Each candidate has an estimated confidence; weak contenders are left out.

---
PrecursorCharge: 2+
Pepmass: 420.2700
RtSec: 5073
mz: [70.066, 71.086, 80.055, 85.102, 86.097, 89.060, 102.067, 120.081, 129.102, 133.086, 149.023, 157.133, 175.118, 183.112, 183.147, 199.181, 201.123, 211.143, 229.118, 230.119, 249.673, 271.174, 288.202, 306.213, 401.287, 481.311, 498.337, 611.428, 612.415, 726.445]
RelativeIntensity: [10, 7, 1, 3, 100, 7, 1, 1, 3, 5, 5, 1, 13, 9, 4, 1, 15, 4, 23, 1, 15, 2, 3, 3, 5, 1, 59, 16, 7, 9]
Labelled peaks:
175.118,y1
288.202,y2
401.287,y3
498.337,y4
249.673,y4^2+
611.428,y5
306.213,y5^2+
726.445,y6
229.118,b2
271.174,y2-NH3
481.311,y4-NH3
201.123,a2
183.147,internal LP-CO
211.143,internal LP
70.066,imm P
86.097,imm L/I
Possible sequences:
* LDLPLLR (confidence 0.99)
Mass error: -2.6 ppm
Matched intensity: 84%
Backbone bonds with an ion: 6 of 6
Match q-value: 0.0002
From protein: 3,4-dihydroxy-2-butanone 4-phosphate synthase (RIB3, Q99258)
Organism: Saccharomyces cerevisiae
Neutral mass: 838.525 Da
Order not shown by the fragments: none

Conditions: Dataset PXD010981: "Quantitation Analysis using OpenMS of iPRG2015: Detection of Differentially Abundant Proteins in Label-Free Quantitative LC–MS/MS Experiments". Organism: Saccharomyces cerevisiae. The sample: strain: S288c (ATCC 204508); material: tryptic digest of whole cells with spiked-in protein digests; spike-in mixture: sample 1. Enzyme used for proteolysis: trypsin. MS instrument: Q Exactive | fragmentation: HCD.